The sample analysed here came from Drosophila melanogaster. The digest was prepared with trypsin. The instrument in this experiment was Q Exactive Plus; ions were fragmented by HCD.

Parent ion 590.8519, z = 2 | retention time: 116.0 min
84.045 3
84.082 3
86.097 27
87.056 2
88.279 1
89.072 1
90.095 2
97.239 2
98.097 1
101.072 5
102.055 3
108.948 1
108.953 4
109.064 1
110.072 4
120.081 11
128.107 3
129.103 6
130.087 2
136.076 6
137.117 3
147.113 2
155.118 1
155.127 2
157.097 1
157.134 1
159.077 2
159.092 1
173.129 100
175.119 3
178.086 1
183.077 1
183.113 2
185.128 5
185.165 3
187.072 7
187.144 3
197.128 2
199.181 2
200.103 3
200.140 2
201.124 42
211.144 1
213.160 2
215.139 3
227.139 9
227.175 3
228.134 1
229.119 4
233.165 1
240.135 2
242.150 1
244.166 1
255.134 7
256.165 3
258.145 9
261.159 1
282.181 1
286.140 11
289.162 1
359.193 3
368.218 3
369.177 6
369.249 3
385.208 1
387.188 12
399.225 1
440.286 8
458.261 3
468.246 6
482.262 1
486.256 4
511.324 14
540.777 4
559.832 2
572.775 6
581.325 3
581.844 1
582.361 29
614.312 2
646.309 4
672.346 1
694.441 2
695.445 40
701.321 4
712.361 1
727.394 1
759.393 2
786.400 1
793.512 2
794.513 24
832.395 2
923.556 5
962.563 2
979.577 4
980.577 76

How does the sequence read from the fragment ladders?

The precursor's neutral mass is 1179.689 Da, given m/z 590.8519 and charge 2+.

y ladder as read from the C-terminus, with water plus a proton (19.018) as the base:
y1 185.128: +166.110 = R(+10.01)
y2 256.165: +71.037 = A
y3 369.249: +113.084 = L/I
y4 440.286: +71.037 = A
y5 511.324: +71.038 = A
y6 582.361: +71.037 = A
y7 695.445: +113.084 = L/I
y8 794.513: +99.068 = V
y9 923.556: +129.043 = E
y10 980.577: +57.021 = G
Last y ion to MH+: 200.12 = possibly L/I + S, or T + V

The b ladder begins at 1.007 (a proton) and is read from the N-terminus:
b2 201.124: +200.117 = possibly L/I + S, or T + V
b3 258.145: +57.021 = G
b4 387.188: +129.043 = E
b5 486.256: +99.068 = V

From these steps alone: (200.117 Da)GEVLAAALAR[+10.0083]. Leu and Ile weigh the same, so both are written L.

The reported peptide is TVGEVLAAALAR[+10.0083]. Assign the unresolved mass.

TV weighs 200.116, for the gap of 200.117.
Its calculated mass is 1179.685 Da, and the precursor gives 1179.689.

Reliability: high, 99%
Ion assignments: {"E-H2O immonium": 84.05, "L/I immonium": 86.10, "E immonium": 102.06, "int(VG-CO)": 129.10, "int(VG)": 157.10, "int(GE-CO)": 159.08, "a2": 173.13, "b2-H2O": 183.11, "y1": 185.13, "int(VL-CO)": 185.17, "int(GE)": 187.07, "b2": 201.12, "int(VL)": 213.16, "int(EV)": 229.12, "b3-H2O": 240.14, "y2": 256.17, "b3": 258.15, "int(VGE)": 286.14, "a4": 359.19, "b4-H2O": 369.18, "y3": 369.25, "int(VGEV)": 385.21, "b4": 387.19, "int(GEVL)": 399.23, "y4": 440.29, "a5": 458.26, "b5-H2O": 468.25, "b5": 486.26, "y5": 511.32, "b6-H2O": 581.33, "precursor-H2O++": 581.84, "y6": 582.36, "y7": 695.45, "y8": 794.51, "y9": 923.56, "y10-H2O": 962.56, "y10": 980.58}